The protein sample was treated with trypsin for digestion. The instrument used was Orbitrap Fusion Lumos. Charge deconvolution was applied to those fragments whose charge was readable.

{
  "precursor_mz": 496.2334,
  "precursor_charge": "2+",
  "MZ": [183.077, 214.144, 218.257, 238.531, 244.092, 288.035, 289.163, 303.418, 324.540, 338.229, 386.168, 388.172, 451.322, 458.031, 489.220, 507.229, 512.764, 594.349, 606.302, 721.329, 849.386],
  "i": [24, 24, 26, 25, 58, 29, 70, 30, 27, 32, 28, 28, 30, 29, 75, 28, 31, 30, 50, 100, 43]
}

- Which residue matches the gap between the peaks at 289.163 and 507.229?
  The residue matching the gap of 218.066 is tryptophan (W) with dioxidation, residue mass 218.069.

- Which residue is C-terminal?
  Arginine, i.e. R.

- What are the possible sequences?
  AAQDVW[+31.9898]NR (highly likely, 90%)

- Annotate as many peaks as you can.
  721.329 is y5, 489.220 is y3-H2O, 289.163 is y2, 606.302 is y4, 849.386 is y6, 386.168 is b4, 507.229 is y3

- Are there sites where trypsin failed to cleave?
  None were missed.

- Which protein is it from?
  Fatty acid synthase subunit beta (FAS1, P07149), residues 1686 to 1693.